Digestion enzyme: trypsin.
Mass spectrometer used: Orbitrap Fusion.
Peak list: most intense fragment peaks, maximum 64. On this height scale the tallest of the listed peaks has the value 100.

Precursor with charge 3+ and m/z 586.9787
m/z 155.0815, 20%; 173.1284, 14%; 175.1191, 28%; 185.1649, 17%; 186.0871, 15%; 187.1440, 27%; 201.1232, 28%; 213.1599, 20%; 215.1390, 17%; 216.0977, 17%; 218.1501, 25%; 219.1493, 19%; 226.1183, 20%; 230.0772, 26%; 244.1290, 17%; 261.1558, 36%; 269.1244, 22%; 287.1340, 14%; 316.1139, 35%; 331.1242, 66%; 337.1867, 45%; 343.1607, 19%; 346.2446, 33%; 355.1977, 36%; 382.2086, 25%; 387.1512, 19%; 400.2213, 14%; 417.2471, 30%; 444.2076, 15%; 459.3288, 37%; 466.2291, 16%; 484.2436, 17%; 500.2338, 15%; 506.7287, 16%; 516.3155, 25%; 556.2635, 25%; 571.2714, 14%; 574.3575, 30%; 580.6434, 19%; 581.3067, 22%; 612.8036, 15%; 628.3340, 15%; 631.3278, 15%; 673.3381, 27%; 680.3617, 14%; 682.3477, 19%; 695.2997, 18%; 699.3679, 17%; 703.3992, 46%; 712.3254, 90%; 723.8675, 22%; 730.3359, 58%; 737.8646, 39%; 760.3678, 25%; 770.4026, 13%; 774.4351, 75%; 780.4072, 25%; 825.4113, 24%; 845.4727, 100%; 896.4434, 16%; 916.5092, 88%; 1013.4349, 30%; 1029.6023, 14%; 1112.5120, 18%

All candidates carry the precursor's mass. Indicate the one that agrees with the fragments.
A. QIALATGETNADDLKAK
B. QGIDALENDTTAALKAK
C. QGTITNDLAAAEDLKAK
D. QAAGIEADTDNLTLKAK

The peptide is QGTITNDLAAAEDLKAK (C).

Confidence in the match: 0.99
Fragment assignments:
  186.0871 b2
  187.1440 internal-TI-CO
  201.1232 y2-NH3
  215.1390 internal-TI
  216.0977 internal-TN
  218.1501 y2
  230.0772 internal-ND
  269.1244 b3-H2O
  287.1340 b3
  316.1139 internal-AED
  331.1242 internal-TND
  343.1607 internal-NDL
  346.2446 y3
  382.2086 b4-H2O
  387.1512 internal-AAED
  400.2213 b4
  444.2076 internal-ITND
  459.3288 y4
  484.2436 b5-NH3
  574.3575 y5
  581.3067 precursor-NH3(3+)
  680.3617 y13(2+)
  703.3992 y6
  712.3254 b7-H2O
  730.3359 b7
  774.4351 y7
  825.4113 b8-H2O
  845.4727 y8
  896.4434 b9-H2O
  916.5092 y9
  1029.6023 y10